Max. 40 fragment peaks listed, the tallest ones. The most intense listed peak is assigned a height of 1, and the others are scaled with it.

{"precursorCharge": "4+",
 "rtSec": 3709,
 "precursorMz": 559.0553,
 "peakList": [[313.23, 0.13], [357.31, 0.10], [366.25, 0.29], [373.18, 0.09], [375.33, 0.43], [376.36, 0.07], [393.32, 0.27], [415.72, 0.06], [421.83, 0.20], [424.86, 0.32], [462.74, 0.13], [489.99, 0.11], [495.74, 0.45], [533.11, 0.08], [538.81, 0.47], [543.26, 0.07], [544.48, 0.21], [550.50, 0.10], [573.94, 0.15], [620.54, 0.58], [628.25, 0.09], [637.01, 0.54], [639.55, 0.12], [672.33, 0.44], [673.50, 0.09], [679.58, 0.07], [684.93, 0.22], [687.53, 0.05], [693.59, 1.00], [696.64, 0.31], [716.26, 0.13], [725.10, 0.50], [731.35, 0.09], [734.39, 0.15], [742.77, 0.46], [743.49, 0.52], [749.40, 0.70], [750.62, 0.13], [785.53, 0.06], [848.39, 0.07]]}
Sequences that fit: {"(+229.16)-LEAELGNMQGLVED(-18.01)FK(+229.16)": "80%", "(+229.16)-LEAELGNMQGLVE(-18.01)DFK(+229.16)": "10%"}
The doubt is over which residue is modified.
From protein: Keratin, type II cytoskeletal 8 (KRT8, P05787)
Organism: Homo sapiens
Measured neutral mass: 2232.192 Da
Fragment annotation (best match): {"y4^2+": 375.33, "y5^2+": 424.86, "b3": 543.26, "b8^2+": 544.48, "y8^2+": 573.94, "y3": 620.54, "b10^2+": 637.01, "y9^2+": 639.55, "b4": 672.33, "b4 isotope": 673.50, "y10-18^2+": 687.53, "b11^2+": 693.59, "y10^2+": 696.64, "y11^2+": 725.10, "y4-18": 731.35, "b12^2+": 742.77, "y4": 749.40, "b5": 785.53, "y5": 848.39}

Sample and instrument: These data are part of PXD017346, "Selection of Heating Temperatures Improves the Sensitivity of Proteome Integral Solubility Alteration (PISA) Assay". Sample: Homo sapiens. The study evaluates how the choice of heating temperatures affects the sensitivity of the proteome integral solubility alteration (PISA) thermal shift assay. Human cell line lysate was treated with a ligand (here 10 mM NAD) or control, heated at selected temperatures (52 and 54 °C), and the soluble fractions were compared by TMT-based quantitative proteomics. Experimental condition: material: cell line lysate. Enzyme used for proteolysis: trypsin. Acquisition: CID on Orbitrap Fusion. Expect fragment mass errors of up to 0.5 m/z.